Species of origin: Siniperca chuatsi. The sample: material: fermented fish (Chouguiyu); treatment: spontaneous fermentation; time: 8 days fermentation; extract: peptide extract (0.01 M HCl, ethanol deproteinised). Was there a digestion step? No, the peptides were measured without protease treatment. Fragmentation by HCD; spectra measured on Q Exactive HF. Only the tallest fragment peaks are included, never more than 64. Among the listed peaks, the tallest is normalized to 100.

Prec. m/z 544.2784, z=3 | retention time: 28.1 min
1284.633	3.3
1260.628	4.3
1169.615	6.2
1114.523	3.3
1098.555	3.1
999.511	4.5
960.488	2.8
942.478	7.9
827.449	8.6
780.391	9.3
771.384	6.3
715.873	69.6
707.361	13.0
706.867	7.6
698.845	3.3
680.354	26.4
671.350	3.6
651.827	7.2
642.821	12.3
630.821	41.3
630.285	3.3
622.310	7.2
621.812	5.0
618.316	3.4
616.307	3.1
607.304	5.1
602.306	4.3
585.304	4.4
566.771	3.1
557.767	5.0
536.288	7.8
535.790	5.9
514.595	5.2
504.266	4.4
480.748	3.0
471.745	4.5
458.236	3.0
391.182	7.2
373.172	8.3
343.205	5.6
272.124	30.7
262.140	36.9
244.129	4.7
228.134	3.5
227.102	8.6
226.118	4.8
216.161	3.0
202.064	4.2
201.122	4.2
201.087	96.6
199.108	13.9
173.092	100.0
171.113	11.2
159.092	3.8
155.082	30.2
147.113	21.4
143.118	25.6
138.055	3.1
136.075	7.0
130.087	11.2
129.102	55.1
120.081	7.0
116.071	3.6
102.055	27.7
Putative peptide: AEAVGDWRKNIEDK
Match confidence: secure
Could also be: none in contention
Molecular formula: C70H111N21O24
Monoisotopic mass: 1629.8111 Da
Neutral mass: 1629.813 Da
Marked peaks: 102.055: imm. E; 129.102: y1-18; 130.087: y1-17; 143.118: int. AV-28; 147.113: y1; 159.092: imm. W; 171.113: int. AV; 173.092: a2; 201.087: b2; 228.134: int. NI; 244.129: a3; 262.140: y2; 272.124: b3; 373.172: y3-18; 391.182: y3; 504.266: y4; 535.790: y8-18^2+; 536.288: y8-17^2+; 602.306: y9^2+; 621.812: y10-18^2+; 622.310: y10-17^2+; 630.821: y10^2+; 671.350: y11-18^2+; 680.354: y11^2+; 706.867: y12-18^2+; 707.361: y12-17^2+; 715.873: y12^2+; 771.384: y13-18^2+; 780.391: y13^2+; 1260.628: y10